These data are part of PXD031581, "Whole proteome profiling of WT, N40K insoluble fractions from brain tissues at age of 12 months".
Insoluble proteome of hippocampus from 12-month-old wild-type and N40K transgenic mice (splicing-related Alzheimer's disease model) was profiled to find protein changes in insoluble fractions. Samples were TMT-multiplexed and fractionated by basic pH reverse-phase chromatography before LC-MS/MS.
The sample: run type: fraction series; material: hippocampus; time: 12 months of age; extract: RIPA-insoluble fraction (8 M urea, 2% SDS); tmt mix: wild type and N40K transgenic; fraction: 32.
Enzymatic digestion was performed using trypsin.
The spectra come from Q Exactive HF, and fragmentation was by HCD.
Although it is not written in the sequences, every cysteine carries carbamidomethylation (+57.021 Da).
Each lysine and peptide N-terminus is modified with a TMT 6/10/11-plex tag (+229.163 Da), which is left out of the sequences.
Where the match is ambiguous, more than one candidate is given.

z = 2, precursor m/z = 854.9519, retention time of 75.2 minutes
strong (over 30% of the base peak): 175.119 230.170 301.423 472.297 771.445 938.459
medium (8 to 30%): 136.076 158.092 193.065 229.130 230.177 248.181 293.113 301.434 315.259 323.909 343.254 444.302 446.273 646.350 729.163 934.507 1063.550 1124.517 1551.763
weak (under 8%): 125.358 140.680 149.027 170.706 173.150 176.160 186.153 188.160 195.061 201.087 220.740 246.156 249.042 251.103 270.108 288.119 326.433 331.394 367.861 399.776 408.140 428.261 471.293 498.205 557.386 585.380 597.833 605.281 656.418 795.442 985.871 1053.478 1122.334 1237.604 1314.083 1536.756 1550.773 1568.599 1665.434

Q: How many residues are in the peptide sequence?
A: 13 amino acid residues.

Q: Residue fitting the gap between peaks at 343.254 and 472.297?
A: They sit 129.043 apart, and that matches glutamate (E) (residue mass 129.043).

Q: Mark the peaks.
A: y1 (175.119), y2 (246.156), y4 (446.273), y6 (646.350), y8 (938.459), y9 (1053.478), y10 (1124.517), y11 (1237.604), b1 (343.254), b2 (472.297), b3 (585.380), b4 (656.418), b5 (771.445), b6 (934.507), b7 (1063.550), y1-17 (158.092), y2-17 (229.130), y4-18 (428.261), a1 (315.259), a2 (444.302), a3 (557.386), int(EA) (201.087), int(AES-18) (270.108), int(AES) (288.119), int(YE) (293.113), int(DYE) (408.140), imm. Y (136.076), tag ion (230.170)

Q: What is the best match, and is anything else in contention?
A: LELADYEAESLAR - very strong, 99%